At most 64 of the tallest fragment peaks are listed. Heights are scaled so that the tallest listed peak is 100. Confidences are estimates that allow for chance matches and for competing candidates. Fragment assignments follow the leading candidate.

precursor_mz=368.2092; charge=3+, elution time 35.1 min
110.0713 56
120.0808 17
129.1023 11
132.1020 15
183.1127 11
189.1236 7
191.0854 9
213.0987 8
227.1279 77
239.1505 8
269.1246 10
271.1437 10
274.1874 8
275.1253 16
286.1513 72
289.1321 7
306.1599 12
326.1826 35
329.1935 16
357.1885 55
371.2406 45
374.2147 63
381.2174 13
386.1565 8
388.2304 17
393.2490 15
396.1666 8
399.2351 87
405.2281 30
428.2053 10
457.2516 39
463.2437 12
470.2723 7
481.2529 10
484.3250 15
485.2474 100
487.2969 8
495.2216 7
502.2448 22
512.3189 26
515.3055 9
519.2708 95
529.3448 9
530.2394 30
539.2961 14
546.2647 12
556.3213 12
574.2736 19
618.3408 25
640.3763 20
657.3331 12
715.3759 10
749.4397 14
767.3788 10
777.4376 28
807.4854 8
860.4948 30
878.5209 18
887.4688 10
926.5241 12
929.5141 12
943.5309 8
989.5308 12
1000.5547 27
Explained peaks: 110.0713 = immonium H, 132.1020 = y1+, 189.1236 = y2+, 269.1246 = b2-NH3+, 286.1513 = b2+, 326.1826 = y3+, 371.2406 = a3+, 399.2351 = b3+, 463.2437 = y4+, 484.3250 = a4+, 512.3189 = b4+, 574.2736 = y5-NH3+, 640.3763 = b5+, 749.4397 = a6+, 777.4376 = b6+
Peptide call: RELLQHHGL, very strong
PTMs: none
Theoretical neutral mass: 1101.6043 Da
Mass error: +1.3 ppm
Share of listed intensity explained: 32%
Measured neutral mass: 1101.606 Da
Order taken from the database: R1-E2
Another precursor seems to contribute: REAQVNVRM (3+), giving 306.1599 = y2+, 357.1885 = b3+, 405.2281 = y3+, 485.2474 = b4+, 519.2708 = y4+, 618.3408 = y5+

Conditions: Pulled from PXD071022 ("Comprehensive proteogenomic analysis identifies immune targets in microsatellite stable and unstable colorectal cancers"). Sample: Homo sapiens. Sample details: material: primary tumor tissue (large intestine); clinical group: colorectal adenocarcinoma; extract: HLA class I peptides (W6/32 immunoprecipitation). These peptides were analyzed without prior protease digestion. MS/MS acquired on Orbitrap Ascend.